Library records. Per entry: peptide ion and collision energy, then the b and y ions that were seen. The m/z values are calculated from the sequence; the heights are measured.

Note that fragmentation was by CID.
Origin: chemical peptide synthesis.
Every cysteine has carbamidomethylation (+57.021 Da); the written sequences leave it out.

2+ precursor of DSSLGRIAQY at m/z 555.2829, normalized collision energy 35
182.081 160 y1
203.066 20 b2
290.098 40 b3
310.140 200 y2
381.177 110 y3
400.717 40 b8++
403.182 60 b4
410.737 30 y7++
454.253 210 y8++
460.204 20 b5
464.746 999 b9++
494.261 100 y4
497.769 10 y9++
616.305 140 b6
650.362 40 y5
707.383 370 y6
729.389 200 b7
800.426 490 b8
820.468 80 y7
907.500 60 y8
928.485 500 b9

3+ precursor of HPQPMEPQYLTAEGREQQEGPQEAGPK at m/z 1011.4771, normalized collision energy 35
372.224 20 y4
755.866 50 y14++
783.400 60 y8
906.430 20 y17++
962.972 20 y18++
1044.503 10 y19++
1108.488 10 b9
1125.516 20 b19++
1157.059 150 y21++
1221.572 20 b10
1322.620 30 b11
1331.104 20 b23++
1335.627 999 y24++
1366.622 10 b24++
1399.656 100 y25++
1448.182 20 y26++

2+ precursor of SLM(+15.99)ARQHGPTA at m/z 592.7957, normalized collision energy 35
191.103 40 y2
201.123 10 b2
288.155 210 y3
305.651 10 y6++
345.177 240 y4
348.159 20 b3
419.196 20 b4
420.711 60 b7++
449.222 100 b8++
482.236 290 y5
492.738 290 y9++
497.748 100 b9++
548.272 500 b10++
549.280 40 y10++
575.297 310 b5
610.294 40 y6
703.356 240 b6
766.395 60 y7
837.433 110 y8
840.414 999 b7
897.436 460 b8
984.468 30 y9

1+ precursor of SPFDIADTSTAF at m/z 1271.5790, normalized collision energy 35
447.187 89 b4
526.251 22 y5
560.271 122 b5
631.309 178 b6
641.278 33 y6
712.315 67 y7
746.336 311 b7
825.399 33 y8
847.383 333 b8
934.415 144 b9
1035.463 200 b10
1087.494 22 y10
1106.500 999 b11
1184.547 11 y11

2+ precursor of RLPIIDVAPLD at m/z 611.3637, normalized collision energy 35
247.129 20 y2
270.192 10 b2
344.182 569 y3
354.724 10 b6++
404.258 10 b7++
415.219 200 y4
439.777 50 b8++
480.329 40 b4
488.303 230 b9++
514.287 50 y5
544.845 240 b10++
593.413 120 b5
629.314 40 y6
708.440 30 b6
742.398 30 y7
807.509 270 b7
855.482 20 y8
878.546 999 b8
952.535 20 y9

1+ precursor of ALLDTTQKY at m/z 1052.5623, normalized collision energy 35
298.213 10 b3
310.176 80 y2
413.239 270 b4
438.235 180 y3
514.287 390 b5
539.282 390 y4
615.335 460 b6
640.330 999 y5
743.393 939 b7
755.357 509 y6
868.441 509 y7
871.488 719 b8
981.525 50 y8

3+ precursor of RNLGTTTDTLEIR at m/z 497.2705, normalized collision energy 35
288.203 333 y2
316.192 166 y5++
372.704 166 b7++
373.706 83 y6++
417.246 999 y3
424.230 250 y7++
430.217 500 b8++
474.753 166 y8++
480.741 666 b9++
530.330 500 y4
537.283 416 b10++
542.305 166 b5
601.804 416 b11++
631.377 416 y5
643.352 333 b6
658.346 333 b12++
744.400 166 b7
746.404 333 y6
847.452 83 y7

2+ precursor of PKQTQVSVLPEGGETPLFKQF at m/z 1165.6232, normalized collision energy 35
354.214 10 b3
422.240 50 y3
455.261 20 b4
569.308 50 y4
583.320 50 b5
682.388 210 b6
769.420 70 b7
779.445 240 y6
781.417 40 y14++
824.931 20 y15++
868.489 360 b8
880.493 100 y7
881.473 70 b17++
938.496 20 y17++
955.007 30 b18++
981.573 959 b9
1009.535 20 y8
1019.054 190 b19++
1053.049 20 y19++
1066.557 40 y9
1083.084 390 b20++
1117.097 70 y20++
1123.578 200 y10
1207.668 160 b11
1252.621 30 y11
1264.690 40 b12
1321.711 20 b13
1349.674 999 y12
1450.754 100 b14
1462.758 440 y13
1551.801 210 b15
1561.826 60 y14
1648.858 240 y15
1747.927 70 y16
1761.938 70 b17
1875.985 20 y17
1909.007 70 b18
1977.033 30 y18

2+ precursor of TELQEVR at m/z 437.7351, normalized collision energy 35
175.119 40 y1
231.098 529 b2
274.187 120 y2
322.690 80 y5++
344.182 130 b3
387.211 10 y6++
403.230 140 y3
472.240 50 b4
531.289 280 y4
601.283 50 b5
644.373 999 y5
700.351 40 b6
773.415 10 y6

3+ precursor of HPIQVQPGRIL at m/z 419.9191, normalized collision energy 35
132.102 20 y1
235.119 20 b2
238.634 30 b4++
278.184 170 y5++
288.169 240 b5++
342.214 40 y6++
352.198 729 b6++
391.748 190 y7++
401.287 30 y3
458.309 20 y4
476.262 240 b4
555.361 999 y5
563.828 50 b10++
575.330 140 b5
683.420 10 y6
703.389 60 b6

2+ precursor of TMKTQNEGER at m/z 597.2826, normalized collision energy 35
175.119 25 y1
233.095 38 b2
304.162 13 y2
361.183 190 y3
462.238 101 b4
481.239 999 y8++
490.226 76 y4
546.759 228 y9++
590.297 114 b5
604.269 101 y5
704.340 25 b6
732.327 240 y6
833.375 974 y7
890.404 13 b8
961.470 266 y8
1019.446 63 b9